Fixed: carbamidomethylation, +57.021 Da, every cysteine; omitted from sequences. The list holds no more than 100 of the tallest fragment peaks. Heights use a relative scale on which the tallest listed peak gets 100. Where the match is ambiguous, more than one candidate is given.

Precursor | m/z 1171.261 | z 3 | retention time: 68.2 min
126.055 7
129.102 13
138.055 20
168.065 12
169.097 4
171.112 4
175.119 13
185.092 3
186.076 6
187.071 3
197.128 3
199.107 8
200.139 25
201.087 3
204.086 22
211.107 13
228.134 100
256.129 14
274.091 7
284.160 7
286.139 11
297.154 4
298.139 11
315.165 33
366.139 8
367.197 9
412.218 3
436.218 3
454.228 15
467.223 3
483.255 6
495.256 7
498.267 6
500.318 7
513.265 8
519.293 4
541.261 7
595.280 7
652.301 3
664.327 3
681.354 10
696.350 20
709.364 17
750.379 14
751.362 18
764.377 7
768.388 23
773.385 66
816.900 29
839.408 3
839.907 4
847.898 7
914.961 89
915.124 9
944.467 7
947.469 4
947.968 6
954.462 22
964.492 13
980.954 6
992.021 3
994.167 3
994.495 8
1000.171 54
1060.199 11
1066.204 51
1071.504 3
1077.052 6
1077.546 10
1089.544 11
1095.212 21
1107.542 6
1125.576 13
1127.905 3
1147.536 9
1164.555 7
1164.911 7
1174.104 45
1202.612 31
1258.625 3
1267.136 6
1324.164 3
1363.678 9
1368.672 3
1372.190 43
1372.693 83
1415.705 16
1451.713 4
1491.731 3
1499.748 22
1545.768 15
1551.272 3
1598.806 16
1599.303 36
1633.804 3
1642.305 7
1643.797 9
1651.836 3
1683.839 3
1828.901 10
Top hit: NLSPTPASPNQGPPPQVPVSPGPPKDSSAPGGPPER isolated at M+1
Probability: 0.90
Mods: none | Bond coverage: 19 of 35 | Order taken from the database: N1-L2, P6-A7, P9-Q11, P15-Q16, P18-V19, P21-G22, P23-D26, S27-A29, P30-G32, P33-E35
Fragment annotation: y1 175.119; y4 498.267; y7 709.364; y10 954.462; y14++ 696.350; y16 1545.768; y16++ 773.385; y17++ 816.900; y19 1828.901; y19++ 914.961; y20++ 964.492; y22++ 1077.052; y23++ 1125.576; y24++ 1174.104; y25++ 1202.612; y28++ 1372.190; y29++ 1415.705; y31++ 1499.748; y33++ 1598.806; y33+++ 1066.204; y34++ 1642.305; y34+++ 1095.212; b2 228.134; b3 315.165; b4 412.218; b5 513.265; b7 681.354; b8 768.388; b11 1107.542; b12 1164.555; y6-NH3 595.280; y16-H2O++ 764.377; y28-NH3++ 1363.678; y34-NH3++ 1633.804; b2-NH3 211.107; b3-H2O 297.154; b3-NH3 298.139; b5-H2O 495.256; b7-NH3 664.327; b8-H2O 750.379; b8-NH3 751.362; b12-NH3 1147.536; a2 200.139; prec-H2O+++ 1164.911; internal PA 169.097; internal PT-CO 171.112; internal SP 185.092; internal VP 197.128; internal PT 199.107; internal PAS 256.129; internal PVS 284.160; internal SPT 286.139; internal PTPA 367.197; internal PTPAS 454.228; internal PASPN 467.223; internal PPPQV 519.293; y22++ isotope 1077.546; y28++ isotope 1372.693; y33++ isotope 1599.303

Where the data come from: The biological source of the sample is Homo sapiens. Recorded for this sample: method: strong cation exchange fractionation; extract: strong cation exchange peptide fraction; fraction: SCX fraction 4. Digest: trypsin. Fragmentation method: HCD.